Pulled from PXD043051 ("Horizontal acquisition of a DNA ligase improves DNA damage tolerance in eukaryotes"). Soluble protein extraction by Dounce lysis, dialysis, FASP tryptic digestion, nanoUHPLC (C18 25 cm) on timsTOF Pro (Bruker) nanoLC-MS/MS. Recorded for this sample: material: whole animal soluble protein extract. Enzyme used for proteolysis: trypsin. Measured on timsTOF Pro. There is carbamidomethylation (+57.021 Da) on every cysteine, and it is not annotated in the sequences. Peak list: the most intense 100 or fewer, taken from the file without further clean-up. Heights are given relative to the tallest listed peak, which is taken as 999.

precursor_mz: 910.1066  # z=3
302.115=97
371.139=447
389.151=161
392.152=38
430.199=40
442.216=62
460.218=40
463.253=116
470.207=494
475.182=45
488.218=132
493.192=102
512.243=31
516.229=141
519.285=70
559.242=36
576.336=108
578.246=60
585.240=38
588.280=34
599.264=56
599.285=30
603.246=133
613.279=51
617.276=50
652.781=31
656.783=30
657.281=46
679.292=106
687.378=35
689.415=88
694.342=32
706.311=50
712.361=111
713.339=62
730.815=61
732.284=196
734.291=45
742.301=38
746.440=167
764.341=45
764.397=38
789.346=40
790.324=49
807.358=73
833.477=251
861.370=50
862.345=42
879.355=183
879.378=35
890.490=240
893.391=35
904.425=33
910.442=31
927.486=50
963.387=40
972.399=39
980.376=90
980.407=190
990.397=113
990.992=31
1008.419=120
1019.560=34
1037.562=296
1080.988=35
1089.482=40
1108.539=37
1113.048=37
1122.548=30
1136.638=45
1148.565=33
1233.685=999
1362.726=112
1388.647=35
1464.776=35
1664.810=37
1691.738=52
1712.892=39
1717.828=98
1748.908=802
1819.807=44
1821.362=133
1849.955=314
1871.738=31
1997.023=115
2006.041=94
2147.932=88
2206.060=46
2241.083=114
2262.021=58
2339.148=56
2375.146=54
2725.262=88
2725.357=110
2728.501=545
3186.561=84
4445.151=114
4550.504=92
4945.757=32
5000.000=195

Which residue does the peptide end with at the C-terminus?
Lysine (K).

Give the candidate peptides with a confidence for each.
{"(+42.01)-MQSVDEFTPSTTEPVFGSGLISQTK": "very strong, 99%"}

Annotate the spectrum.
1233.685 (y12+), 1748.908 (y17+), 470.207 (b4-H2O+), 371.139 (b3-H2O+), 1849.955 (y18+), 1037.562 (y10+), 833.477 (y8+), 890.490 (y9+), 732.284 (b6+), 980.407 (b8+), 879.355 (b7+), 746.440 (y7+), 389.151 (b3+), 516.229 (int. PSTTE), 603.246 (b5+), 488.218 (b4+), 463.253 (y4+), 1997.023 (y19+), 2241.083 (y21+), 1362.726 (y13+), 576.336 (y5+), 493.192 (int. DEFT), 302.115 (b2+), 689.415 (y6+), 519.285 (y10++), 1691.738 (b15+), 613.279 (int. PSTTEP), 1136.638 (y11+), 963.387 (b8-NH3+), 585.240 (b5-H2O+), 1019.560 (y10-H2O+), 904.425 (p-NH3+++)

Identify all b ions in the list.
b2, b3, b4, b5, b6, b7, b8 and b15.

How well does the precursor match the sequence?
Calculated m/z: 910.1056; error: +1.1 ppm.

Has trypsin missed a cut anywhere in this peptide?
No missed cleavages.

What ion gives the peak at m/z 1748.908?
Peak m/z 1748.908 -> y17+: the last 17 residues (PSTTEPVFGSGLISQTK), charge 1+.